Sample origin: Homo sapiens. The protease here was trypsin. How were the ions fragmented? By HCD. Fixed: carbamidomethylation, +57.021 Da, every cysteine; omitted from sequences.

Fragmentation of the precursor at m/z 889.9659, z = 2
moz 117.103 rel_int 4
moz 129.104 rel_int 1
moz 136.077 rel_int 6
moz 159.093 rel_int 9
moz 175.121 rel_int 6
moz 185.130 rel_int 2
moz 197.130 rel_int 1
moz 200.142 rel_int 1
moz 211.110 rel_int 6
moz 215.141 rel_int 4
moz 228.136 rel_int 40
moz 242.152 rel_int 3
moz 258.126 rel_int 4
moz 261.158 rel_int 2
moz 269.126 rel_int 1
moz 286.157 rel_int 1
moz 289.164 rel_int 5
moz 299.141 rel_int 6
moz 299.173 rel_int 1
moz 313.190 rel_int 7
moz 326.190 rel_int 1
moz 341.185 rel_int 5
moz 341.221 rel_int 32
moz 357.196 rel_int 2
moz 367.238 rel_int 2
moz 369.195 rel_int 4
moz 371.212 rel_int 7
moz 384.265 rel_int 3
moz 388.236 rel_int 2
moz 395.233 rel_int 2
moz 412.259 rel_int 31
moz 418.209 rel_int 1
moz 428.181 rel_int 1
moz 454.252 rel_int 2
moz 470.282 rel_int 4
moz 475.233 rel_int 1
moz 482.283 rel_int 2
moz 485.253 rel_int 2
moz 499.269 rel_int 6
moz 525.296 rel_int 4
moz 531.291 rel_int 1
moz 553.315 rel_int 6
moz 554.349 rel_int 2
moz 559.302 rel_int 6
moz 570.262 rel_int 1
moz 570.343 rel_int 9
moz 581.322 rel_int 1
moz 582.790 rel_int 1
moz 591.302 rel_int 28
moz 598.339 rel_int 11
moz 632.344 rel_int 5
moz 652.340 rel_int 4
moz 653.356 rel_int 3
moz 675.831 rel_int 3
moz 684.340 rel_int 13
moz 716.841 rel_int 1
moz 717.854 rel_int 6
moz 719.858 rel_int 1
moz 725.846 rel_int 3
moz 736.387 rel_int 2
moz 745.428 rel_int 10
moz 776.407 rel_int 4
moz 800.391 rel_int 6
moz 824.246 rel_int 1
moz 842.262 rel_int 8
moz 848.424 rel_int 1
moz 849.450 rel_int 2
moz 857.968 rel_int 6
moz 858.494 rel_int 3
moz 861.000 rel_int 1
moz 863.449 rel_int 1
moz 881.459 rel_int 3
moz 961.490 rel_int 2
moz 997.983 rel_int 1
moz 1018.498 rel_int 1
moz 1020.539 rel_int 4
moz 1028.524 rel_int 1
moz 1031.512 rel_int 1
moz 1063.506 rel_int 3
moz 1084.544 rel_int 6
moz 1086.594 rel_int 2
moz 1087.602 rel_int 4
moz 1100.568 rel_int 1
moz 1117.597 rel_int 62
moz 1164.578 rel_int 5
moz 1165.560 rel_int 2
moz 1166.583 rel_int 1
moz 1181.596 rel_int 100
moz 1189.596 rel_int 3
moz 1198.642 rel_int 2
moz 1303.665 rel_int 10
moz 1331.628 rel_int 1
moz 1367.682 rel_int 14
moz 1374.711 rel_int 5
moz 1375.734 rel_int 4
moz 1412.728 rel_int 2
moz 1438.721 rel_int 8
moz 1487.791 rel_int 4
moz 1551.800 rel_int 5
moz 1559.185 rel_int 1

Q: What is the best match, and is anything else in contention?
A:
  VQLAWPGNIM[+15.9949]QHVNR: very strong

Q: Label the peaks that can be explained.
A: y10 at 1181.596, y10-CH4SO at 1117.597, b2 at 228.136, b3 at 341.221, b4 at 412.259, y10++ at 591.302, y11 at 1367.682, y11++ at 684.340, b5 at 598.339, a5 at 570.343, imm(W) at 159.093, y12 at 1438.721, y3-NH3 at 371.212, internal-QLA at 313.190, y9 at 1084.544, y6 at 800.391, precursor-CH4SO++ at 857.968, y10-CH4SO++ at 559.302, internal-QLAW at 499.269, y1 at 175.121, b2-NH3 at 211.110, y2 at 289.164, y13 at 1551.800, y12-CH4SO at 1374.711, y10-NH3 at 1164.578, y9-CH4SO at 1020.539, internal-AW at 258.126, y11-CH4SO++ at 652.340, y4 at 525.296, y13++ at 776.407, internal-QL at 242.152, a4 at 384.265, y5 at 653.356, precursor-NH3++ at 881.459, y11-NH3++ at 675.831, b4-NH3 at 395.233, y3 at 388.236, y6-CH4SO at 736.387, internal-LA at 185.130, b5-NH3 at 581.322, a2 at 200.142, y12++ at 719.858, y10-NH3++ at 582.790, internal-PGN at 269.126

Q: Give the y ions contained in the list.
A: y1, y2, y3, y4, y5, y6, y9, y10, y11, y12 and y13.

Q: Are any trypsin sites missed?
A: None were missed.